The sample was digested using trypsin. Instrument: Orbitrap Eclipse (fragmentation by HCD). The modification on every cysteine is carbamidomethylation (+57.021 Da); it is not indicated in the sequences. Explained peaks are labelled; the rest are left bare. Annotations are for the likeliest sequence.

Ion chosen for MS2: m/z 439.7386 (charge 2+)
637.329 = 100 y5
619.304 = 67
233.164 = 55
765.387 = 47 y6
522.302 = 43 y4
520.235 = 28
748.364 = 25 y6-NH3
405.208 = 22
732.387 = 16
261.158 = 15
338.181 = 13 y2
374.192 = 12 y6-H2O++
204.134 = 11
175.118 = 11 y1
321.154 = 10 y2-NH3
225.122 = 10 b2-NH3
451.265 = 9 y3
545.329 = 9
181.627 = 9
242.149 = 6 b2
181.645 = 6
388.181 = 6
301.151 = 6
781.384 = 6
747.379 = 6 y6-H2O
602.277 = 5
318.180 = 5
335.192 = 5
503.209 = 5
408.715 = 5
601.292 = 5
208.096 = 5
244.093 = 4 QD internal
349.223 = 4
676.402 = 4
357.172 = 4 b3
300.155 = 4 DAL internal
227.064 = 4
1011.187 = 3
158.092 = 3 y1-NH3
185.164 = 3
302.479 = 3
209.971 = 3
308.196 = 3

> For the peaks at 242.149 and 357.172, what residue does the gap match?
The match is aspartate (D): gap 115.023, residue mass 115.027.

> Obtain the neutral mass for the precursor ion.
The neutral mass is 877.463 Da, from (m/z − 1.00728) × 2.

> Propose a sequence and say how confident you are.
IQDALYR
How sure: almost certain

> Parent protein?
Protein transport protein TIP20 (TIP20, P33891), residues 688 to 694.

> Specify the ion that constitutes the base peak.
m/z 637.329 is labelled y5, which refers to the last 5 residues (DALYR), charge 1+.

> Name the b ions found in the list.
b2 and b3.